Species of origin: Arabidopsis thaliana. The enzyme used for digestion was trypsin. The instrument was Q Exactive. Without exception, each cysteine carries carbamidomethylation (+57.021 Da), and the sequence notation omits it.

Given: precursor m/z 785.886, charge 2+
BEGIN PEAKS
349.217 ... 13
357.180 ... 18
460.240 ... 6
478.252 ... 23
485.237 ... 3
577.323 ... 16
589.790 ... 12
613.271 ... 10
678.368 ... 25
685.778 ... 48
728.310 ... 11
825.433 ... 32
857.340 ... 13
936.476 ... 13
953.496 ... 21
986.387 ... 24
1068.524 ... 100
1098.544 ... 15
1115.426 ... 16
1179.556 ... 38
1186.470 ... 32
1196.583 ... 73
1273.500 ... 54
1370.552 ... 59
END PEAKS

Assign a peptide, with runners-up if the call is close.
SSSLQDQFTVETTK
Probability correct: 99%
Not ruled out: nothing close

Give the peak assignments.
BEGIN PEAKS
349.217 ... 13 [unknown]
357.180 ... 18 [b4-H2O]
460.240 ... 6 [y4-H2O]
478.252 ... 23 [y4]
485.237 ... 3 [b5-H2O]
577.323 ... 16 [y5]
589.790 ... 12 [y10-H2O 2+]
613.271 ... 10 [unknown]
678.368 ... 25 [y6]
685.778 ... 48 [unknown]
728.310 ... 11 [unknown]
825.433 ... 32 [y7]
857.340 ... 13 [unknown]
936.476 ... 13 [y8-NH3]
953.496 ... 21 [y8]
986.387 ... 24 [unknown]
1068.524 ... 100 [y9]
1098.544 ... 15 [unknown]
1115.426 ... 16 [unknown]
1179.556 ... 38 [y10-NH3]
1186.470 ... 32 [unknown]
1196.583 ... 73 [y10]
1273.500 ... 54 [unknown]
1370.552 ... 59 [unknown]
END PEAKS

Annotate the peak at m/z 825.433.
The ion at m/z 825.433 is y7, corresponding to the last 7 residues (FTVETTK), charge 1+.

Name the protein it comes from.
Probable 2-carboxy-D-arabinitol-1-phosphatase (At5g22620, Q9FNJ9), residues 35 to 48; the same sequence is also encoded elsewhere (other genes: 4).

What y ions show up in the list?
y4, y5, y6, y7, y8, y9 and y10.